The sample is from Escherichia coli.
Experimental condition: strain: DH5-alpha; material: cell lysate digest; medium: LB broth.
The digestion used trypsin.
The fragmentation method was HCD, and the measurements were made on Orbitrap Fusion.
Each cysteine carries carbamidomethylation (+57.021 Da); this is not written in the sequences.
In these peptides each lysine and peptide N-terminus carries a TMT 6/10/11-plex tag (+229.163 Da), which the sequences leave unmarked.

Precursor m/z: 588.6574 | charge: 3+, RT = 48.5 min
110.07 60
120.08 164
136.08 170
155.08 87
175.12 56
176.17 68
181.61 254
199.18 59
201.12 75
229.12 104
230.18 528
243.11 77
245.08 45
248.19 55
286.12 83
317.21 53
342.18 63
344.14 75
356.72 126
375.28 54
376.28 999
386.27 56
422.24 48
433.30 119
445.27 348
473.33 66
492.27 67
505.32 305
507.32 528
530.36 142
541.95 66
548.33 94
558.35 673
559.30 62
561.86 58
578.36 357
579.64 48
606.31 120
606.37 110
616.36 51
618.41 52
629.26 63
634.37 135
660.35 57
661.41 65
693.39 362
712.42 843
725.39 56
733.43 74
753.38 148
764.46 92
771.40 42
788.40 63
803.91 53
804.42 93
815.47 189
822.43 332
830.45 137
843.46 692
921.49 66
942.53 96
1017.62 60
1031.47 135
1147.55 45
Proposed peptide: SQLPGMVEDAMK
Assignment confidence: high, 99%
Modified residues: only the fixed ones
Formula: C70[13C]8H132N16[15N]2O23S2
Mass error: +8.0 ppm
Explained intensity: 59%
Cleavages seen: 10 of 11
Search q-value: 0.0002
Protein's organism: Escherichia coli
Precursor neutral mass: 1762.950 Da
Order not shown by the fragments: P4-G5
Fragment assignments:
mz,ion
155.08,internal PG
201.12,internal VE-28
229.12,internal VE
245.08,internal ED
286.12,internal PGM
317.21,b1
376.28,y1
445.27,b2
507.32,y2
530.36,a3
558.35,b3
578.36,y3
660.35,y10(2+)
693.39,y4
712.42,b5
804.42,y5-18
815.47,a6
822.43,y5
843.46,b6
921.49,y6
942.53,b7